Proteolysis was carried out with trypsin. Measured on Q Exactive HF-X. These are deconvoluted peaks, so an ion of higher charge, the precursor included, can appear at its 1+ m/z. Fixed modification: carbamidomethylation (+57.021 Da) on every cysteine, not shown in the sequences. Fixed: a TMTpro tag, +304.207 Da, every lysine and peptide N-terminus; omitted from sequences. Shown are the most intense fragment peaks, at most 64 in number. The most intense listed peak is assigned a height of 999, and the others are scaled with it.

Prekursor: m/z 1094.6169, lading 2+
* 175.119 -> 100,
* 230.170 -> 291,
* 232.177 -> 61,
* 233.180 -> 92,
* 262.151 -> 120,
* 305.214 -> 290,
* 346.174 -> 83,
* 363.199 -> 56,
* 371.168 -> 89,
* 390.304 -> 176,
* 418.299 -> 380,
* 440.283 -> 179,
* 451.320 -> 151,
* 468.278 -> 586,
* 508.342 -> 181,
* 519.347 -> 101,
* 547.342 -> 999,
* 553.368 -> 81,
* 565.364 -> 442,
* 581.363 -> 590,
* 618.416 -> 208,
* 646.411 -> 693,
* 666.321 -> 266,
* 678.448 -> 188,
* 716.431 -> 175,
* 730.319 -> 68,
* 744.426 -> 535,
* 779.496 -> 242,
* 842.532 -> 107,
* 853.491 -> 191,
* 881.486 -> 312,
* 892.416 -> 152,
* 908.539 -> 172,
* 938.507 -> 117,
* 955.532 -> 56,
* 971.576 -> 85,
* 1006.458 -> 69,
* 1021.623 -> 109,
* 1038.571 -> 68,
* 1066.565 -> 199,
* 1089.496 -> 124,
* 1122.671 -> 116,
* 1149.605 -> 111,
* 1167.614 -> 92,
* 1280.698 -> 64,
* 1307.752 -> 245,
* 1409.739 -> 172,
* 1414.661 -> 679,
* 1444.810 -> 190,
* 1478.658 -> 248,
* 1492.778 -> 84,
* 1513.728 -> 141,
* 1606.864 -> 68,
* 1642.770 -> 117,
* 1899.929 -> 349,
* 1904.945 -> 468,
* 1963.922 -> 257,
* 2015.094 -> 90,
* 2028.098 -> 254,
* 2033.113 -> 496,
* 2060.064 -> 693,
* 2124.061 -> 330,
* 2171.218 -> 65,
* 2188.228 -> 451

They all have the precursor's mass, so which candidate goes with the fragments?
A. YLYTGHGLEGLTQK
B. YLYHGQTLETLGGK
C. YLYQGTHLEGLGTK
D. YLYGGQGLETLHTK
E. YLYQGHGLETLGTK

Best fit: B
Matched b and y ions by option: 5 for A, 19 for B, 11 for C, 5 for D and 7 for E.

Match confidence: 0.99
Interpreted peaks: [(581.363, "b2"), (468.278, "b1"), (744.426, "b3"), (2188.228, "precursor"), (565.364, "y3"), (881.486, "b4"), (305.214, "whole tag"), (1307.752, "y10"), (779.496, "y5"), (1066.565, "b6"), (853.491, "a4"), (1444.810, "y11"), (678.448, "y4"), (508.342, "y2"), (440.283, "a1"), (716.431, "a3"), (908.539, "y6"), (1409.739, "b9"), (451.320, "y1"), (938.507, "b5"), (1122.671, "y8"), (1149.605, "b7-H2O"), (1021.623, "y7"), (1167.614, "b7"), (1492.778, "b10-H2O"), (553.368, "a2"), (1038.571, "a6"), (1280.698, "b8")]